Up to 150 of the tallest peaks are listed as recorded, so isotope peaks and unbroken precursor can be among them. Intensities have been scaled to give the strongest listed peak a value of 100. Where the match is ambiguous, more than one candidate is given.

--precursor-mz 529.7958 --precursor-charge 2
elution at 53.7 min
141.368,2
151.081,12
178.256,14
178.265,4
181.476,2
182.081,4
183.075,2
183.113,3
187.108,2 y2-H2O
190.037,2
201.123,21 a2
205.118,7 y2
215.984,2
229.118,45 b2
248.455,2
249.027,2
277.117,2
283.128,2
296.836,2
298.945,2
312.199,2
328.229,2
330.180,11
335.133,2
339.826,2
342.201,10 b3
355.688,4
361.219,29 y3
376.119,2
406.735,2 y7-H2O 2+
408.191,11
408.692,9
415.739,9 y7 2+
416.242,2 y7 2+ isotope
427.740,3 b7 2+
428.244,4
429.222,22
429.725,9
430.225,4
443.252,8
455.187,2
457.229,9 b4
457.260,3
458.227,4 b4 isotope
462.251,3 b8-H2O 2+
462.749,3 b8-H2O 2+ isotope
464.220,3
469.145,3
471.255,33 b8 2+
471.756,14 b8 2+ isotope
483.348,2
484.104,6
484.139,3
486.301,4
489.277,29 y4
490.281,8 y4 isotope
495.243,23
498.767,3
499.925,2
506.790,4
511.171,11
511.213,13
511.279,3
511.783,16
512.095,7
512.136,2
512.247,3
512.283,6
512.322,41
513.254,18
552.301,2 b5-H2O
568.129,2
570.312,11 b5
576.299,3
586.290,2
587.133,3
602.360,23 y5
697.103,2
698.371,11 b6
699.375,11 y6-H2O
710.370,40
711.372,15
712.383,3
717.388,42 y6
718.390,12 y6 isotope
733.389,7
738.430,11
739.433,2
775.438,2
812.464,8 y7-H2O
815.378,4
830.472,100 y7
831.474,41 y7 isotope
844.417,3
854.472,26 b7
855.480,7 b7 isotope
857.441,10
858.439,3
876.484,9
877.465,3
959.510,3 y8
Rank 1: VELDLQRSV
Match confidence: confident, 99%
Elemental formula: C45H79N13O16; Precursor error: +0.3 ppm; Backbone bonds with an ion: 8 of 8; Taxon: Homo sapiens; Precursor neutral mass: 1057.577 Da; Order not shown by the fragments: none

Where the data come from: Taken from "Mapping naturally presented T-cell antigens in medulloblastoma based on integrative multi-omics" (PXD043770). The biological material was derived from Homo sapiens. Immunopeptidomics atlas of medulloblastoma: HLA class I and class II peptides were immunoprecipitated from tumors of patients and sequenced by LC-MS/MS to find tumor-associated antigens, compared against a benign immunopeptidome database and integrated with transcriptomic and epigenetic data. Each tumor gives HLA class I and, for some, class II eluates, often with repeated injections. The sample: material: brain tumor tissue; clinical group: medulloblastoma; extract: HLA class I immunoprecipitation (W6/32). Note that the peptides were measured with no protease digestion. Acquisition details: instrument Orbitrap Fusion Lumos, fragmentation CID.